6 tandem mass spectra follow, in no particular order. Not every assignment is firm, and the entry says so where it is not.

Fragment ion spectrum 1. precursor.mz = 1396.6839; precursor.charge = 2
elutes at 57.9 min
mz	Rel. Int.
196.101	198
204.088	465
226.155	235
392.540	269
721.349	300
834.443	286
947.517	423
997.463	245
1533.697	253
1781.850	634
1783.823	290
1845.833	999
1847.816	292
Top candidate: YAATSQVLLPSKDVM(+15.99)QGTDEHVVC(+57.02)K, 0.60 or another sequence or form, 0.40
Interpreted peaks: {"721.349": "b7", "834.443": "b8", "947.517": "b9", "1533.697": "y13", "1781.850": "y16-CH4SO", "1845.833": "y16"}

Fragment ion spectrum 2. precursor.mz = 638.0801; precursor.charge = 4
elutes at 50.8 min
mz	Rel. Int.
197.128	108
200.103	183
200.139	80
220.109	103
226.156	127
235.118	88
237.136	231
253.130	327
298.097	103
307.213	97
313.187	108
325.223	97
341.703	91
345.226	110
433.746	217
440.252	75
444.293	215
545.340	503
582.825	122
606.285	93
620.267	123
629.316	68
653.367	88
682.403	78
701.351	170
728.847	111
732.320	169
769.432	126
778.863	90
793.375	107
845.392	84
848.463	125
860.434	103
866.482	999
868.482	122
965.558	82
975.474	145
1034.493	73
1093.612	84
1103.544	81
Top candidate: KPVDEYKDC(+57.02)HLAQVPSHTVVAR, 0.99
Elemental formula: C111H177N33O34S
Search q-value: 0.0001
Protein match: Serotransferrin (TF, P02787)
Interpreted peaks: {"197.128": "int(PV)", "200.103": "int(AQ)", "226.156": "b2", "298.097": "int(C(+57.02)H)", "307.213": "b3-H2O", "313.187": "int(LAQ)", "325.223": "b3", "341.703": "y6++", "345.226": "y3", "433.746": "y8++", "440.252": "b4", "444.293": "y4", "545.340": "y5", "582.825": "y11++", "682.403": "y6", "728.847": "b12++", "769.432": "y7", "848.463": "y8-H2O", "866.482": "y8", "965.558": "y9", "975.474": "b8", "1093.612": "y10"}

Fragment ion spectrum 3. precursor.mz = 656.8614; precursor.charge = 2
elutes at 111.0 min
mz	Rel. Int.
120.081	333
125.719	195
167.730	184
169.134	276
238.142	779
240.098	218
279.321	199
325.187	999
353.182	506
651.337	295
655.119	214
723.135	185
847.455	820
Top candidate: (-17.03)-QQILQEMRKR, 0.90
Elemental formula: C55H97N19O16S
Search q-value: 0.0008
Protein match: LIM domain only protein 7 (LMO7, Q8WWI1)
Interpreted peaks: {"240.098": "b2", "325.187": "a3", "353.182": "b3", "847.455": "y6"}

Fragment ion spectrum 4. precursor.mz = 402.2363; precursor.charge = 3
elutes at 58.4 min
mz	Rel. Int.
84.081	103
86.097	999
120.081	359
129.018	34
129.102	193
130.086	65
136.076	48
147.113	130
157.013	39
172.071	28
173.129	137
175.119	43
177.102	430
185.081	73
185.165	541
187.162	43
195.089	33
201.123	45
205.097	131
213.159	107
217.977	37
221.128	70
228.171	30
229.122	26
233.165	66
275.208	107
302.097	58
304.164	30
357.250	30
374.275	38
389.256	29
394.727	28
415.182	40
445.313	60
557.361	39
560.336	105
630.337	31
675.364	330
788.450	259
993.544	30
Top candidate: LVGFIDDAVKK, 0.99
Elemental formula: C56H93N13O16
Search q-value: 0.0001
Protein match: Apolipoprotein B-100 (APOB, P04114)
Interpreted peaks: {"84.081": "immonium K-NH3", "86.097": "immonium L/I", "120.081": "immonium F", "129.102": "y1-H2O", "130.086": "y1-NH3", "147.113": "y1", "177.102": "int(GF-CO)", "185.165": "a2", "205.097": "int(GF)", "213.159": "b2", "228.171": "int(VK)", "275.208": "y2", "302.097": "int(DDA)", "304.164": "int(VGF)", "357.250": "y3-NH3", "374.275": "y3", "394.727": "y7++", "415.182": "int(IDDA)", "445.313": "y4", "560.336": "y5", "675.364": "y6", "788.450": "y7"}

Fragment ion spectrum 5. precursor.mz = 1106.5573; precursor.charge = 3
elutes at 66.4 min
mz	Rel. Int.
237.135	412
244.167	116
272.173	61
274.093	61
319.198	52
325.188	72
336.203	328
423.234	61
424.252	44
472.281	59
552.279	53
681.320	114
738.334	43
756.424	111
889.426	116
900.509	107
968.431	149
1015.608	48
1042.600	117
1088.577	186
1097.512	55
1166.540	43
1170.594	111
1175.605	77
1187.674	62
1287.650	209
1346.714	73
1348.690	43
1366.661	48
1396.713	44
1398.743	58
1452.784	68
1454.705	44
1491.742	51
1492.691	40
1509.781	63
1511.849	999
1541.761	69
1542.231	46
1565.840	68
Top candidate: VHVSEEGTEPEAM(+15.99)LQVLGPKPALPAGTEDTAK, 0.90
Elemental formula: C143H233N37O51S
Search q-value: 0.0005
Protein match: Gelsolin (GSN, P06396)
Interpreted peaks: {"237.135": "b2", "319.198": "y3", "336.203": "b3", "423.234": "b4", "552.279": "b5", "681.320": "b6", "738.334": "b7", "889.426": "y9", "968.431": "b9", "1170.594": "y12", "1175.605": "y23++", "1452.784": "y15", "1491.742": "y29++", "1541.761": "b30-H2O++", "1542.231": "b30-NH3++", "1565.840": "y16"}

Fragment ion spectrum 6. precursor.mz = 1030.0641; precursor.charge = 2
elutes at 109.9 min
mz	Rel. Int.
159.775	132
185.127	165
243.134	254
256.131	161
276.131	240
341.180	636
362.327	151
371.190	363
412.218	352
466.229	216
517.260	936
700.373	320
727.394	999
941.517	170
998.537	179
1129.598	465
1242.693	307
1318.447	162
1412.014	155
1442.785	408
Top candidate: LEQFVSILMASIPLPDKAS, 0.90
Elemental formula: C94H155N21O28S
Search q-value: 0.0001
Protein match: Purine nucleoside phosphorylase (PNP, P00491)
Interpreted peaks: {"243.134": "b2", "276.131": "int(QF)", "341.180": "int(PDK)", "371.190": "b3", "412.218": "int(PDKA)", "517.260": "y5", "727.394": "y7", "998.537": "y10", "1129.598": "y11", "1242.693": "y12", "1442.785": "y14"}

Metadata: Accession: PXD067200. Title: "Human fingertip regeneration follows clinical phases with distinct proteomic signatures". Sample: Homo sapiens. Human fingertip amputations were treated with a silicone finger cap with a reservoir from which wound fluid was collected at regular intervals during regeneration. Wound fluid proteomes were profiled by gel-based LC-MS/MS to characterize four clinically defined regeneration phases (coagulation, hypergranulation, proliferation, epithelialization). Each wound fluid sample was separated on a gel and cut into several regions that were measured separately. Cleaved with trypsin. Tandem mass spectra were obtained on Q Exactive HF.